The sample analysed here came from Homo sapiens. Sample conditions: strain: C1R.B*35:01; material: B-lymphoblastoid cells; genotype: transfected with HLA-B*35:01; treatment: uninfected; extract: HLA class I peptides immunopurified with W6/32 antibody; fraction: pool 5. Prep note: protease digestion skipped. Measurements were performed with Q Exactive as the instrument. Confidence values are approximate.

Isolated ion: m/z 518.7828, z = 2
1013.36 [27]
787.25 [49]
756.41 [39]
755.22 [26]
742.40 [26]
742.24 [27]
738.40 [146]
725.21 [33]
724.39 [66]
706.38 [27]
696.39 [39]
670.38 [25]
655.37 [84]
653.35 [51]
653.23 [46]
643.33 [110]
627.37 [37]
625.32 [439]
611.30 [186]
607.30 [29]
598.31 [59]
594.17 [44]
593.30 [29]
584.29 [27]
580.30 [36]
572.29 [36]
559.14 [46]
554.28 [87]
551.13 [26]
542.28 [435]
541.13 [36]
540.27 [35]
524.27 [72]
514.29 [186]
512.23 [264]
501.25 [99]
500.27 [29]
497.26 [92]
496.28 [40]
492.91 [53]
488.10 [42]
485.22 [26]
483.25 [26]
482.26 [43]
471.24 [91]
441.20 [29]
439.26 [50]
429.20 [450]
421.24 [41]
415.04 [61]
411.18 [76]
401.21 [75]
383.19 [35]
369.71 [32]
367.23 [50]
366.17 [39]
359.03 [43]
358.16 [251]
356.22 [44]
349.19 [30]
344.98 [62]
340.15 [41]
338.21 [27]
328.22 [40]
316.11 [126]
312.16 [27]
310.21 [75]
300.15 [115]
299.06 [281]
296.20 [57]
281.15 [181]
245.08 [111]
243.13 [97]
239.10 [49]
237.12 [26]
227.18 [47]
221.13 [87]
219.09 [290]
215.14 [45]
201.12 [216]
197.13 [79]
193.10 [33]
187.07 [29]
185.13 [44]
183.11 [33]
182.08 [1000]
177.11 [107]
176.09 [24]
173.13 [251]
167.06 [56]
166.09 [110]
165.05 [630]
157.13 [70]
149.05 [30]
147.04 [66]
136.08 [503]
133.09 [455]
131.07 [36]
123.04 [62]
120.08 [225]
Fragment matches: y1 +Y 182.08 | y2 +V 281.15 | b2 +LA 185.13 | b3 +D 300.15 | b4 +E 429.20 | b5 +L 542.28 | b6 +I 655.37 | b7 +T 756.41 | b4-H2O 411.18 | b5-H2O 524.27 | b7-H2O 738.40 | a2 157.13 | a4 401.21 | a5 514.29 | a6 627.37 | int(LIT-H2O) 310.21 | int(ADE) 316.11 | int(LIT) 328.22 | int(ELI-H2O) 338.21 | int(DEL-H2O) 340.15 | int(ELI) 356.22 | int(DEL) 358.16 | int(DELI) 471.24 | imm Y 136.08
Sequence: LADELITVY
Confidence: secure, 99%
Runners-up: none in contention
Formula: C48H77N9O16
Precursor error: +2.1 ppm
Intensity explained: 40%
Bonds covered: 7 of 8
Source protein: Endophilin-B2 (SH3GLB2, Q9NR46)
Species: Homo sapiens